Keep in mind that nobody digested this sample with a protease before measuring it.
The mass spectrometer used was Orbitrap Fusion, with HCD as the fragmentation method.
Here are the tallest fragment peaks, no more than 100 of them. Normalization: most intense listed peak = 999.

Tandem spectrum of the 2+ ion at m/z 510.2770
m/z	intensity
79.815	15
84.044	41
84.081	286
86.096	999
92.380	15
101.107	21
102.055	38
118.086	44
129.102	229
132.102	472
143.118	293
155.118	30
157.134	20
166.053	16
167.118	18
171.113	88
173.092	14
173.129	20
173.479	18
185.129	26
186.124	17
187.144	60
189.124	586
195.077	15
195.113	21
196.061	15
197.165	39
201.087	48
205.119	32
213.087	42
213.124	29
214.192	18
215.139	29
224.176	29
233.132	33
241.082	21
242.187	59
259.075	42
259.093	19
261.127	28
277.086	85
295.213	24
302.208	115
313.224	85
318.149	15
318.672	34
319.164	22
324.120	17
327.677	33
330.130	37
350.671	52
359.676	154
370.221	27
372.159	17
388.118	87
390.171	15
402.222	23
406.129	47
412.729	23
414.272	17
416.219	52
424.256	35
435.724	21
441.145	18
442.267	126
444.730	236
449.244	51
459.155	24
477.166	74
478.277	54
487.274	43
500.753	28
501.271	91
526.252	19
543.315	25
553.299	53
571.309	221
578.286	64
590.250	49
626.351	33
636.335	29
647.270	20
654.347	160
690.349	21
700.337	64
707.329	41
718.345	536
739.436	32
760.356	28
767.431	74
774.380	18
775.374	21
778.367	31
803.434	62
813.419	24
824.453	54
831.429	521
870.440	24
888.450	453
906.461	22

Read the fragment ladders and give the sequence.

The neutral mass calculated from the precursor m/z 510.2770 and charge 2+ is 1018.539 Da.

For the y series, read from the C-terminus and start from water plus a proton (19.018):
y1 132.102: +113.084 = L/I
y2 189.124: +57.022 = G
y3 302.208: +113.084 = L/I
y4 449.244: +147.036 = M(+15.99)
y5 578.286: +129.042 = E
y6 707.329: +129.043 = E
y7 778.367: +71.038 = A
From the final y ion to the whole peptide (MH+): 241.18 = tentatively K + L/I, order unknown

From the N-terminus, the b series, with one proton (1.007) as its origin:
b2 242.187: +241.180 = tentatively K + L/I, order unknown
b3 313.224: +71.037 = A
b4 442.267: +129.043 = E
b5 571.309: +129.042 = E
b6 718.345: +147.036 = M(+15.99)
b7 831.429: +113.084 = L/I
b8 888.450: +57.021 = G
MH+ - H2O - last b ion: 113.09 = L/I

Combined: (241.180 Da)AEEM[+15.9949]LGL. These steps give only the mass of each gap. Mass does not tell L from I, so L stands for either.

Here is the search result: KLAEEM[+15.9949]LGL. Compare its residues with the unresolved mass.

241.180: KL, 241.179 by calculation
Its calculated mass is 1018.537 Da, and the precursor gives 1018.539.

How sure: 99%
What each peak is:
| m/z | ion |
|---|---|
| 86.096 | Imm-L/I |
| 189.124 | y2 |
| 718.345 | b6 |
| 831.429 | b7 |
| 132.102 | y1 |
| 888.450 | b8 |
| 84.081 | Imm-K-NH3 |
| 444.730 | b8++ |
| 571.309 | b5 |
| 654.347 | b6-CH4SO |
| 359.676 | b6++ |
| 442.267 | b4 |
| 302.208 | y3 |
| 501.271 | precursor-H2O++ |
| 171.113 | y2-H2O |
| 388.118 | int. EEM[+15.9949]-H2O |
| 313.224 | b3 |
| 277.086 | int. EM[+15.9949] |
| 767.431 | b7-CH4SO |
| 477.166 | int. AEEM[+15.9949] |
| 700.337 | b6-H2O |
| 578.286 | y5 |
| 803.434 | a7 |
| 242.187 | b2 |
| 824.453 | b8-CH4SO |
| 478.277 | precursor-CH4SO++ |
| 553.299 | b5-H2O |
| 350.671 | b6-H2O++ |
| 416.219 | b7++ |
| 449.244 | y4 |
| 201.087 | int. AE |
| 406.129 | int. EEM[+15.9949] |
| 259.075 | int. EM[+15.9949]-H2O |
| 84.044 | Imm-E-H2O |
| 707.329 | y6 |
| 102.055 | Imm-E |
| 330.130 | int. AEE |
| 424.256 | b4-H2O |
| 233.132 | int. M[+15.9949]L-CO |
| 778.367 | y7 |
| 224.176 | b2-H2O |
| 213.124 | b4-NH3++ |
| 261.127 | int. M[+15.9949]L |
| 760.356 | y7-H2O |
| 185.129 | int. LA |
| 543.315 | a5 |
| 870.440 | b8-H2O |
| 295.213 | b3-H2O |
| 813.419 | b7-H2O |
| 435.724 | b8-H2O++ |
| 690.349 | a6 |
| 101.107 | a1 |
| 241.082 | int. EE-H2O |
| 157.134 | int. LA-CO |
| 259.093 | int. EE |
| 214.192 | a2 |
| 414.272 | a4 |
| 372.159 | int. EM[+15.9949]L-H2O |
| 390.171 | int. EM[+15.9949]L |
| 318.149 | int. M[+15.9949]LG |
| 173.092 | int. AE-CO |